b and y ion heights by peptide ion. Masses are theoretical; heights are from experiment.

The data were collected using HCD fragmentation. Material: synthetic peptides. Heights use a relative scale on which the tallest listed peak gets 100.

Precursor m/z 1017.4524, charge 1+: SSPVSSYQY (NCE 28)
175.07 <2> [b2+]
272.12 <11> [b3+]
310.14 <36> [y2+]
371.19 <49> [b4+]
458.22 <20> [b5+]
473.20 <21> [y3+]
545.26 <10> [b6+]
560.24 <5> [y4+]
647.27 <15> [y5+]
708.32 <20> [b7+]
746.34 <3> [y6+]
836.38 <19> [b8+]
843.39 <100> [y7+]

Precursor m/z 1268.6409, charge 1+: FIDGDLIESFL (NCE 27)
261.16 <9> [b2+]
279.17 <5> [y2+]
376.19 <13> [b3+]
495.24 <7> [y4+]
548.24 <74> [b5+]
608.33 <8> [y5+]
661.32 <100> [b6+]
774.40 <39> [b7+]
903.45 <30> [b8+]
990.48 <28> [b9+]

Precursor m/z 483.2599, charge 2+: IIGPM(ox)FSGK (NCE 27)
147.11 <12> [y1+]
227.18 <22> [b2+]
284.20 <2> [b3+]
341.67 <2> [y6++]
426.72 <14> [y8++]
675.35 <17> [b6+]
682.32 <9> [y6+]
739.34 <100> [y7+]
852.43 <11> [y8+]